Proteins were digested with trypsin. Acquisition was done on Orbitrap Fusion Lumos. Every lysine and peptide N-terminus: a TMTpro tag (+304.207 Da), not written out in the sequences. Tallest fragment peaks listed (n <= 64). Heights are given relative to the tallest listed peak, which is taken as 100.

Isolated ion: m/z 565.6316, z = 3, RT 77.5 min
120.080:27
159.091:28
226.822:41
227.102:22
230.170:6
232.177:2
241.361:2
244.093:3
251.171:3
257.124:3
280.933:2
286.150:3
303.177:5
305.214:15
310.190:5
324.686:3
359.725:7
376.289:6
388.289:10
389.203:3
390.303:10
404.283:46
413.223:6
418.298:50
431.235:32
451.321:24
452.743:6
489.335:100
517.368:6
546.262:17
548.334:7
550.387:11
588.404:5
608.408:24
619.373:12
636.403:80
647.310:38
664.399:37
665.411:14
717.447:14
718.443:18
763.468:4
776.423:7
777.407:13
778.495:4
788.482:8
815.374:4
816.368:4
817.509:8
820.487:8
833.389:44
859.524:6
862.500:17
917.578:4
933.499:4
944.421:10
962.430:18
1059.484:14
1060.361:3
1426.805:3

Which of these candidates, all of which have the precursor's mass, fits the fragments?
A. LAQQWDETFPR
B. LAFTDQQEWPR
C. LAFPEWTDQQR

C, LAFPEWTDQQR. Count of matched b and y ions: 2 for A, 4 for B and 11 for C.

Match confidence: 99%
Fragment assignments: 120.08 -> Imm-F; 159.09 -> Imm-W; 227.10 -> int(PE); 244.09 -> int(DQ); 257.12 -> int(QQ); 286.15 -> y2-NH3; 303.18 -> y2; 305.21 -> whole tag; 390.30 -> a1; 413.22 -> y3-H2O; 418.30 -> b1; 431.24 -> y3; 489.34 -> b2; 546.26 -> y4; 608.41 -> a3; 636.40 -> b3; 647.31 -> y5; 815.37 -> y6-H2O; 816.37 -> y6-NH3; 833.39 -> y6; 862.50 -> b5; 944.42 -> y7-H2O; 962.43 -> y7; 1059.48 -> y8
Probably mixed in: QSVVVVLDVK (3+, m/z 565.36): 451.32 -> y1; 550.39 -> y2; 619.37 -> b3; 665.41 -> y3; 718.44 -> b4; 778.50 -> y4; 817.51 -> b5